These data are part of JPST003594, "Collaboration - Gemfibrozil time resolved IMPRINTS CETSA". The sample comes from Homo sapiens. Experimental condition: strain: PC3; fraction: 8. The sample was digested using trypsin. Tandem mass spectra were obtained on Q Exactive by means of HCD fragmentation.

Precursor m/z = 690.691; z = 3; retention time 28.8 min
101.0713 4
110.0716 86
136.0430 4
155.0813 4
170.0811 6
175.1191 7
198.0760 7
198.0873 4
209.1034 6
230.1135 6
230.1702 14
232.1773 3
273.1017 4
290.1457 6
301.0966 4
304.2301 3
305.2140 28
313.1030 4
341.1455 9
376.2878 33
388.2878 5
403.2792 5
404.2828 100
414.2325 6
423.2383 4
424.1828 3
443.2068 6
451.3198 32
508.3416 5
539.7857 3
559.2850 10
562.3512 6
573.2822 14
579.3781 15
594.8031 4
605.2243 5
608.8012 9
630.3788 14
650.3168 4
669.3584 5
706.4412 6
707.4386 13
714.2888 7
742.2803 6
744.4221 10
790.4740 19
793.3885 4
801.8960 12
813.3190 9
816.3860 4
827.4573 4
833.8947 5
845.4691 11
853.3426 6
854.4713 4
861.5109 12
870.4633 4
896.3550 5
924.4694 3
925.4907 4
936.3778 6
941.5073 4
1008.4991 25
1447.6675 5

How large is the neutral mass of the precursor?
The calculation (m/z − 1.00728) × 3 returns 2069.051 Da.

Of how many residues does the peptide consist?
12 residues.

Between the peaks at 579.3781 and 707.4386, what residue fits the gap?
It works out to 128.0605, which fits glutamine (Q) (residue mass 128.0586).

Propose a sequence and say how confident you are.
- (tmtpro)-VPENTM(diox)HAM(ox)QQK(tmtpro) | 0.90

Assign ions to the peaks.
101.0713 [Q immonium]; 110.0716 [H immonium]; 209.1034 [internal HA]; 273.1017 [internal M(diox)H-CO]; 301.0966 [internal M(diox)H]; 305.2140 [whole tag]; 341.1455 [internal PEN]; 376.2878 [a1]; 404.2828 [b1]; 451.3198 [y1]; 562.3512 [y2-NH3]; 573.2822 [b7^2+]; 579.3781 [y2]; 605.2243 [internal PENTM(diox)]; 608.8012 [b8^2+]; 630.3788 [b3]; 669.3584 [p-CH4SO^3+]; 707.4386 [y3]; 742.2803 [internal PENTM(diox)H]; 744.4221 [b4]; 790.4740 [y4-CH4SO]; 801.8960 [y11-CH4SO^2+]; 827.4573 [b5-H2O]; 833.8947 [y11^2+]; 845.4691 [b5]; 854.4713 [y4]; 861.5109 [y5-CH4SO]; 1008.4991 [b6]

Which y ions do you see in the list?
y1, y2, y3, y4 and y11.